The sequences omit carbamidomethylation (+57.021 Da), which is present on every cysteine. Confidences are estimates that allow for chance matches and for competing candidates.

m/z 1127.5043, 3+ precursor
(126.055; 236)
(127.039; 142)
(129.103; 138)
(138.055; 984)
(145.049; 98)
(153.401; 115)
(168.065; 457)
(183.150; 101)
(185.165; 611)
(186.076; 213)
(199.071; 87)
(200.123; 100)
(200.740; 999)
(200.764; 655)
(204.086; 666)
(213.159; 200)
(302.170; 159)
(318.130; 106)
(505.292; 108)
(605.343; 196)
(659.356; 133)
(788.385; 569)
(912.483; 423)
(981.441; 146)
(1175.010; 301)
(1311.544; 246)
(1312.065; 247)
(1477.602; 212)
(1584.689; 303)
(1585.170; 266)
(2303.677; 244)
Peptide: IVSETTQCLEMEAEEREEEALDEGAVEQR [60%]; alternatively other [40%]
Neutral mass: 3379.491 Da
Ion assignments: [(185.165, "a2+"), (213.159, "b2+"), (318.130, "SET internal"), (659.356, "y6+"), (788.385, "y7+"), (1175.010, "y20++"), (1311.544, "y22++"), (1584.689, "y27++")]

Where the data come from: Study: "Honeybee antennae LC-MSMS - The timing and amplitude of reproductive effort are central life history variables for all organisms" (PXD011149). The material is from Apis mellifera. Protease: trypsin. The instrument was Q Exactive.